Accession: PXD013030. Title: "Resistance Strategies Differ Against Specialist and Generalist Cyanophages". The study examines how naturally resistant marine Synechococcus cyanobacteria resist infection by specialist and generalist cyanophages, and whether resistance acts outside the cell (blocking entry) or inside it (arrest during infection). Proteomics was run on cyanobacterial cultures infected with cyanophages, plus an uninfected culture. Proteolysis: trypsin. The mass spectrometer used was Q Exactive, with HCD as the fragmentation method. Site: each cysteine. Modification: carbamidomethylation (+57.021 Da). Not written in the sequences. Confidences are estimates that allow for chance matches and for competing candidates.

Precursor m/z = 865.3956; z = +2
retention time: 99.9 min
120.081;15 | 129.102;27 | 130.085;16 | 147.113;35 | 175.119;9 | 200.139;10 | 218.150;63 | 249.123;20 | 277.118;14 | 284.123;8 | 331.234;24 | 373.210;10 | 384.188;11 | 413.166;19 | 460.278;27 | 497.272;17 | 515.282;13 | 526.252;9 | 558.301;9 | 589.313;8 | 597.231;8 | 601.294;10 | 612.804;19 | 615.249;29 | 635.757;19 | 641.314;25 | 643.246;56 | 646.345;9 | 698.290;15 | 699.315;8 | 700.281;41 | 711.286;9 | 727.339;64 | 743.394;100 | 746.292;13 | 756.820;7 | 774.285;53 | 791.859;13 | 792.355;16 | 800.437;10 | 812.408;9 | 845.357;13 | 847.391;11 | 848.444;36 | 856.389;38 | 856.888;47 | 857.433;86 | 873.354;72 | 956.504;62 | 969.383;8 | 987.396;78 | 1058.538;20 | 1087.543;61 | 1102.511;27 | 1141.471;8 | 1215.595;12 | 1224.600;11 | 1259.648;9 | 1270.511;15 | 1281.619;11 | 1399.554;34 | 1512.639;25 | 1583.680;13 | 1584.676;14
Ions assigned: 147.113: y(1); 218.150: y(2); 331.234: y(3); 460.278: y(4); 589.313: y(5); 646.345: y(6); 743.394: y(7); 857.433: y(8); 956.504: y(9); 1087.543: y(10); 1224.600: y(11); 612.804: y(11) 2+; 1281.619: y(12); 641.314: y(12) 2+; 727.339: y(14) 2+; 791.859: y(15) 2+; 277.118: b(2); 643.246: b(6); 774.285: b(7); 873.354: b(8); 987.396: b(9); 1141.471: b(11); 1270.511: b(12); 635.757: b(12) 2+; 1399.554: b(13); 700.281: b(13) 2+; 1512.639: b(14); 756.820: b(14) 2+; 1583.680: b(15); 129.102: y(1)-H2O; 130.085: y(1)-NH3; 200.139: y(2)-H2O; 969.383: b(9)-H2O; 249.123: a(2); 615.249: a(6); 746.292: a(7); 845.357: a(8); 856.389: precursor-H2O 2+; 856.888: precursor-NH3 2+; 284.123: int. PGE; 413.166: int. PGEE; 526.252: int. PGEEI; 120.081: Imm-F; 792.355: y(15) 2+ iso1; 1584.676: b(15) iso1
ID: FEGDGHMVNPGEEIAK, 99%
Modified residues: none
Calculated monoisotopic mass: 1728.7777 Da
Precursor mass error: -0.6 ppm
Matched intensity: 84%
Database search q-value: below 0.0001
Neutral mass: 1728.777 Da
Stretches of unproven order: G3-D4